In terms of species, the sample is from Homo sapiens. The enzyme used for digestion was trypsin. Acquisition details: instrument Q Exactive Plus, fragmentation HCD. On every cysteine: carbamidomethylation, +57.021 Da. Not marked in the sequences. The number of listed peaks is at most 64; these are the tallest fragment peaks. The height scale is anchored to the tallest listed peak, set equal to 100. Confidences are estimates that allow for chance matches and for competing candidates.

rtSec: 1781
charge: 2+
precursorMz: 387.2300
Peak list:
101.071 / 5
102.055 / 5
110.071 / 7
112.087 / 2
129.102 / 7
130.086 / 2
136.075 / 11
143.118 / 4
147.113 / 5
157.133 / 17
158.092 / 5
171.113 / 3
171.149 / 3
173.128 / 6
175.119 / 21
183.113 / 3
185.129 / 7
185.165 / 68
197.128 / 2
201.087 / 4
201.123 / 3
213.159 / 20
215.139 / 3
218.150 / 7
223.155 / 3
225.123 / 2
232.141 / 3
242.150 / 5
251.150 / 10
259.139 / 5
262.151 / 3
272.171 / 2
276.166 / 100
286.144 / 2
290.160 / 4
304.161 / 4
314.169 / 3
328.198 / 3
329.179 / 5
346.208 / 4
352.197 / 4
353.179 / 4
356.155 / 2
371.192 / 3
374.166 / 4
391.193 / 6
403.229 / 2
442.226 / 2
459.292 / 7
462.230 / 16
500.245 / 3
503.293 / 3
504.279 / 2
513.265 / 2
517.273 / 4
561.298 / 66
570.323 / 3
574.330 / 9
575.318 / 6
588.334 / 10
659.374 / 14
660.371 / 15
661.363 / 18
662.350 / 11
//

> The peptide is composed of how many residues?
The peptide is 7 residues long.

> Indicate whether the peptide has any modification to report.
No modifications to list.

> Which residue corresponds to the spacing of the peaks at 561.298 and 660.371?
The gap amounts to 99.073; the matching residue is valine (V) at residue mass 99.068.

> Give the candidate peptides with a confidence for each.
LVVADTR (99%)

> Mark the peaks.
{"y_1": 175.119, "y_2": 276.166, "y_3": 391.193, "y_4": 462.230, "y_5": 561.298, "y_6": 660.371, "b_2": 213.159, "y_1-NH3": 158.092, "y_2-NH3": 259.139, "y_3-NH3": 374.166, "a_2": 185.165, "int(VA-CO)": 143.118, "int(VA)": 171.113, "imm(R-NH3)": 112.087}

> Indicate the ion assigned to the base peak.
At m/z 276.166 the ion is y_2, which denotes the last 2 residues (TR), charge 1+.

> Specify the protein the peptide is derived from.
Ubiquitin-like modifier-activating enzyme 1 (UBA1, P22314), residues 186 to 192.

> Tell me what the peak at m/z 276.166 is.
m/z 276.166 is assigned as y_2, that is, the last 2 residues (TR), charge 1+.